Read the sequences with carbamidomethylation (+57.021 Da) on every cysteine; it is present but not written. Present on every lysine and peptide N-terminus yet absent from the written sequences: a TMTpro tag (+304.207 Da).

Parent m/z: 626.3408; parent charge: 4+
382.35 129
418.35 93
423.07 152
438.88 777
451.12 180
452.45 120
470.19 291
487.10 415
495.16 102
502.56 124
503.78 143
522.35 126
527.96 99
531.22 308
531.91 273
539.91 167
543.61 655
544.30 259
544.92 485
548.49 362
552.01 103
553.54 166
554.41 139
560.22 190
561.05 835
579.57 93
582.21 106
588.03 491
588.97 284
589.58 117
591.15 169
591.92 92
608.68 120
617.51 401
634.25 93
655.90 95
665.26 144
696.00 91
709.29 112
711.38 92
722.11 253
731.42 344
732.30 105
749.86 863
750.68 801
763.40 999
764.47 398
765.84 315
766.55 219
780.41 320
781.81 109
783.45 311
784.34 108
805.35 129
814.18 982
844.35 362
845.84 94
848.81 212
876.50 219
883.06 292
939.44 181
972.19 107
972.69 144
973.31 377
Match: LSEELQGLDQLQLDNDVLR [very high, 99%]
Modifications: only the fixed ones; Calculated mass: 2501.3298 Da; Bond coverage: 9 of 18; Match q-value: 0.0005; Source protein: Upstream stimulatory factor 1 (Usf1, Q61069); Location: 261-279; Protein's organism: Mus musculus; Stretches of unproven order: S2-E3, G7-Q10, D14-R19
Fragment ions: 418.35 b1 | 543.61 y9++ | 634.25 b3 | 709.29 b10++ | 731.42 y6 | 732.30 y6 iso1 | 749.86 y13++ | 763.40 b4 | 764.47 b4 iso1 | 765.84 b11++ | 814.18 y14++ | 844.35 y7 | 876.50 b5 | 972.69 y8

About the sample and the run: Biological source: Mus musculus. Recorded for this sample: material: retina; mixed conditions: nine mouse strains at 4, 12 and 18 months, both sexes, plus pooled carrier channel. Cleavage enzyme: trypsin. How were the spectra acquired? On Orbitrap Eclipse, using CID. Low-resolution MS/MS; allow 0.5 m/z on fragment masses.